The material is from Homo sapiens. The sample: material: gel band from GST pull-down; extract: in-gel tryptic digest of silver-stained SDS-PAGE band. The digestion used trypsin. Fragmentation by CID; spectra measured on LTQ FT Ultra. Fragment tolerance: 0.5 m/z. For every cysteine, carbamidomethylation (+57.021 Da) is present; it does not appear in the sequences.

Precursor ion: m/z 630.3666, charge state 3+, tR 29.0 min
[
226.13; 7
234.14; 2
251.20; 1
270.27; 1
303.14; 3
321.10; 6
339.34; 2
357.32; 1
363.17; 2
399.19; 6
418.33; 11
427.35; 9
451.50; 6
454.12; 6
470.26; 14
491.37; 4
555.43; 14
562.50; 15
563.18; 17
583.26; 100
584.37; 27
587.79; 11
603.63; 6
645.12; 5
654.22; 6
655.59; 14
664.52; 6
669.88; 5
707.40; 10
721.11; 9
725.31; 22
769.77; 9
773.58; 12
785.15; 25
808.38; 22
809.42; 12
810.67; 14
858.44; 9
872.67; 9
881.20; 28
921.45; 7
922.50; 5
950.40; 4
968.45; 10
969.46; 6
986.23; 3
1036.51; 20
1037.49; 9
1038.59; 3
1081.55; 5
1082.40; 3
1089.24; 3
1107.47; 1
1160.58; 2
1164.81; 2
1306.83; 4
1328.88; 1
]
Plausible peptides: {"RIEAIPQIDKYLKSSK": "99%"}
Elemental formula: C85H145N23O25
Theoretical neutral mass: 1888.0782 Da
Bond coverage: 12 of 15
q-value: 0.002
Protein's organism: Schistosoma japonicum
Measured neutral mass: 1888.078 Da
Residues the ladder does not order: R1-I2, P6-Q7, S15-K16
Peak annotations: y2 at 234.14 | y3 at 321.10 | y6 at 725.31 | y6^2 at 363.17 | y7^2 at 427.35 | y8 at 968.45 | y9 at 1081.55 | y14^2 at 810.67 | b3 at 399.19 | b4 at 470.26 | b5 at 583.26 | b7 at 808.38 | b8 at 921.45 | b9 at 1036.51 | b11^2 at 664.52 | b12^2 at 721.11 | b13^2 at 785.15 | y3-H2O at 303.14 | y6-H2O at 707.40 | y8-H2O at 950.40 | y15-NH3^2 or y15-H2O^2 at 858.44 | b5 isotope at 584.37 | b7 isotope at 809.42 | b8 isotope at 922.50 | y8 isotope at 969.46 | b9 isotope at 1037.49 | y9 isotope at 1082.40